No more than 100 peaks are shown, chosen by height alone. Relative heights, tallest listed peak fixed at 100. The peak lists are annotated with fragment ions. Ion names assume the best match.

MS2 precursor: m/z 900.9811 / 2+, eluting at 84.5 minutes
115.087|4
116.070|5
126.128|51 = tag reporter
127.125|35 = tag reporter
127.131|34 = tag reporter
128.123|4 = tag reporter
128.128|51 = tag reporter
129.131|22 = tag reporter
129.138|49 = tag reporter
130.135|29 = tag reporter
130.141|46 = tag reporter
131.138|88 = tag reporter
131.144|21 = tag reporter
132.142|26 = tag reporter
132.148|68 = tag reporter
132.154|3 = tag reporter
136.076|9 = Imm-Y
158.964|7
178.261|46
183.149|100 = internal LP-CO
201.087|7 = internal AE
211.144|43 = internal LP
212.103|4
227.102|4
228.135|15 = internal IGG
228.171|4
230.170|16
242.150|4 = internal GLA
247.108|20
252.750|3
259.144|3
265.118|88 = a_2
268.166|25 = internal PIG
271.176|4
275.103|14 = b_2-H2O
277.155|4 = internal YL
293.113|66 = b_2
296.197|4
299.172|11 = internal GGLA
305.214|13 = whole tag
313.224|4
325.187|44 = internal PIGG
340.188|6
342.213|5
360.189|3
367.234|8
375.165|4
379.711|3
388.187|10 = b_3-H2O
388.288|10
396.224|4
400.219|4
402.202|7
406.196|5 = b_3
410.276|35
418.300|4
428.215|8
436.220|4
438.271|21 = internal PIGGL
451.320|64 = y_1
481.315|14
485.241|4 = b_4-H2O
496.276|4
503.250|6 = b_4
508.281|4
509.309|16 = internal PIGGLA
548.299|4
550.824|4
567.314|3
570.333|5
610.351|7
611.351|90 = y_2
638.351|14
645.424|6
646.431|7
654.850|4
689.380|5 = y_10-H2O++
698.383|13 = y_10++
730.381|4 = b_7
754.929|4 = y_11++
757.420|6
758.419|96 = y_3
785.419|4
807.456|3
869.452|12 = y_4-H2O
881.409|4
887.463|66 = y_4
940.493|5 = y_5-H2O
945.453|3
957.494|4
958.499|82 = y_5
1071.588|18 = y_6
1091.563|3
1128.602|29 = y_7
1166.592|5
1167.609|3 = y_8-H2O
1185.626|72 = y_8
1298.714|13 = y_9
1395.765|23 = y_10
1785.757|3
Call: EYLPIGGLAEFC[Carbamidomethyl]K[TMTpro]
Confidence: 99%
Close rivals: -
PTMs: carbamidomethylation on C12 and a TMTpro tag on K13
Bond coverage: 11 of 12
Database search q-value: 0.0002
Protein match: Aspartate aminotransferase, mitochondrial (Got2, P05202)
Protein positions: 95-107
Organism: Mus musculus
Observed mass: 1799.948 Da

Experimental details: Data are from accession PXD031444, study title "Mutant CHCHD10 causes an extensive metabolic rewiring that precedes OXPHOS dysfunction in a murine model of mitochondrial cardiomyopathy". Species sampled: Mus musculus. Experimental condition: material: heart. The digesting enzyme was trypsin. Instrument used: Orbitrap Fusion Lumos. Fragmentation used: HCD.